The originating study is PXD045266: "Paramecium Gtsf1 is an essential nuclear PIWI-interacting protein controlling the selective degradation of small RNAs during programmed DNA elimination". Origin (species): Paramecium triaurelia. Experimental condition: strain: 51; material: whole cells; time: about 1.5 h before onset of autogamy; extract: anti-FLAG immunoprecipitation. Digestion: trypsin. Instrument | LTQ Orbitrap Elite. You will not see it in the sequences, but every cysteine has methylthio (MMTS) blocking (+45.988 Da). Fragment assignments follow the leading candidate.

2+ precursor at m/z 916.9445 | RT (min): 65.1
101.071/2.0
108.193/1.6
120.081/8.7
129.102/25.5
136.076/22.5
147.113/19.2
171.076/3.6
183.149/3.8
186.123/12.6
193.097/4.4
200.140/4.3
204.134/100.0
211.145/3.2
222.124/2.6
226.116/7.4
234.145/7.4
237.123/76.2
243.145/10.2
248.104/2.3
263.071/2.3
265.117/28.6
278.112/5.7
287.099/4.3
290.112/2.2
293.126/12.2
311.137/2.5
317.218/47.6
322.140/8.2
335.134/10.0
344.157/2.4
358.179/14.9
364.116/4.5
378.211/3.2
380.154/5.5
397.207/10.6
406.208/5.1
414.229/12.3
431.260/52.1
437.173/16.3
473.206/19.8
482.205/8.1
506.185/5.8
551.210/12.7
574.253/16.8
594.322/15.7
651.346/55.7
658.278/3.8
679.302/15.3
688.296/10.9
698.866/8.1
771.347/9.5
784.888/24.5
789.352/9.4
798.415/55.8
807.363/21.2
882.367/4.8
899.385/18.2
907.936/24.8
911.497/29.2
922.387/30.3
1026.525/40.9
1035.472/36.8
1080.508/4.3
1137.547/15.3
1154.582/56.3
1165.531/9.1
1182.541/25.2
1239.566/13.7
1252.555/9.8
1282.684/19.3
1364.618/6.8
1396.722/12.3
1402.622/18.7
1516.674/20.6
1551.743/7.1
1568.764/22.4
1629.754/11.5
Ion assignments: 101.071 (imm(Q)), 120.081 (imm(F)), 129.102 (y1-H2O), 136.076 (imm(Y)), 147.113 (y1), 186.123 (y2-H2O), 204.134 (y2), 243.145 (internal-NK), 278.112 (internal-YN), 317.218 (y3), 322.140 (b3), 335.134 (internal-GYN), 414.229 (y4-NH3), 431.260 (y4), 482.205 (internal-FGYN), 551.210 (b5), 594.322 (y5), 651.346 (y6), 679.302 (b6), 698.866 (y12++), 789.352 (b7-H2O), 798.415 (y7), 807.363 (b7), 907.936 (p-H2O++), 911.497 (y8), 922.387 (b8), 1026.525 (y9), 1035.472 (b9), 1137.547 (y10-NH3), 1154.582 (y10), 1182.541 (b10), 1239.566 (b11), 1282.684 (y11), 1396.722 (y12), 1402.622 (b12), 1516.674 (b13), 1629.754 (b14)
Candidates, best first:
* SYADNKQDIFGYNIGK, probability 0.99
PTMs: none
Elemental formula: C82H121N21O27
Theoretical neutral mass: 1831.8741 Da
Mass error: +0.2 ppm
Matched intensity: 69%
Neutral mass: 1831.874 Da
Residues whose order the peaks leave open: S1-A3